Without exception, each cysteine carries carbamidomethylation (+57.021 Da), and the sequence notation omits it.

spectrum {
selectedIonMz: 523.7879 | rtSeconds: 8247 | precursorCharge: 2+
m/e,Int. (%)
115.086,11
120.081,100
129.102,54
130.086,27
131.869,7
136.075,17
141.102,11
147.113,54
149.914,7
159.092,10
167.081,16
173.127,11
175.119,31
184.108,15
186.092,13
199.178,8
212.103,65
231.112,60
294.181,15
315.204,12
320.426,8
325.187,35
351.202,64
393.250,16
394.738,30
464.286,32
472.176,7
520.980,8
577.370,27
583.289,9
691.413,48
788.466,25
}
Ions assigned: 120.081 is immonium F | 129.102 is y1-18 | 130.086 is y1-17 | 147.113 is y1 | 184.108 is internal PN-28 | 212.103 is internal PN | 231.112 is a2 | 294.181 is y2 | 325.187 is internal PNL | 351.202 is y3 | 394.738 is y7(2+) | 464.286 is y4 | 577.370 is y5 | 583.289 is b5 | 691.413 is y6 | 788.466 is y7
Best candidate: (pyro)-QFPNLIGFK
How sure: 0.99
Also possible: none close
Modified residues: cyclisation to pyroglutamate on the N-terminus
Chemical formula: C52H75N11O12
Cleavages seen: 7 of 8
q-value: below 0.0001
Protein's organism: Cupriavidus metallidurans
Measured neutral mass: 1045.561 Da

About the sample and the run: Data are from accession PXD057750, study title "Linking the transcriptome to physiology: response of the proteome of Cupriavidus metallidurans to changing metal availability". The material is from Cupriavidus metallidurans CH34. Experimental condition: medium: Tris-buffered mineral salt medium with sodium gluconate. Proteins were digested with trypsin. Setup: Orbitrap Exploris 480, HCD.